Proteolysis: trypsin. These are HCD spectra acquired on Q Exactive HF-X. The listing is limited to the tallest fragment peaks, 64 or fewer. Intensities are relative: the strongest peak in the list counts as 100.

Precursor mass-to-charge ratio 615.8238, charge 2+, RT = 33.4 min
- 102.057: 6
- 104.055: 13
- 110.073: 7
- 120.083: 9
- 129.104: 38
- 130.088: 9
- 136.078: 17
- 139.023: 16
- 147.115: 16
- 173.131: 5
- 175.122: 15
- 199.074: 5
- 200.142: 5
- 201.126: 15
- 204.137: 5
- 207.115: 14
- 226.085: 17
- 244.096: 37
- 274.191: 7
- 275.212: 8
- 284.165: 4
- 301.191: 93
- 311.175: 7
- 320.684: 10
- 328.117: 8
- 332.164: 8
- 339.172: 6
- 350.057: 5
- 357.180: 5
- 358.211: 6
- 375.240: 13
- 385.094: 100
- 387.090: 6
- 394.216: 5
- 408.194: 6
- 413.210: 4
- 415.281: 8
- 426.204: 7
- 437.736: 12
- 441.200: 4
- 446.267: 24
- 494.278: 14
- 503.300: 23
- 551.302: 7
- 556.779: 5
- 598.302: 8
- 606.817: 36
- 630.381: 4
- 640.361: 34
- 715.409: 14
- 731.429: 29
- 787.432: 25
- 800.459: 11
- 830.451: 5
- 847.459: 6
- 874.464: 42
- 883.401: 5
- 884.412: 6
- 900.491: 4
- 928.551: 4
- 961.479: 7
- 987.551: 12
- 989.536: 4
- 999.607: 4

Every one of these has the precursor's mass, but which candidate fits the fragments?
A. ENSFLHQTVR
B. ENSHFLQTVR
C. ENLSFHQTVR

Option: C; peptide: ENLSFHQTVR. b and y ions matched to peaks: 11 for A, 9 for B and 15 for C.

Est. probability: 0.99
Peak identities: 874.464 is y7 | 244.096 is b2 | 606.817 is precursor-H2O++ | 640.361 is y5 | 787.432 is y6 | 503.300 is y4 | 226.085 is b2-H2O | 175.122 is y1 | 494.278 is y8++ | 375.240 is y3 | 987.551 is y8 | 437.736 is y7++ | 320.684 is y5++ | 120.083 is imm. F | 551.302 is y9++ | 274.191 is y2 | 110.073 is imm. H | 426.204 is b4-H2O | 102.057 is a1 | 339.172 is b3-H2O | 358.211 is y3-NH3 | 357.180 is b3 | 394.216 is y6++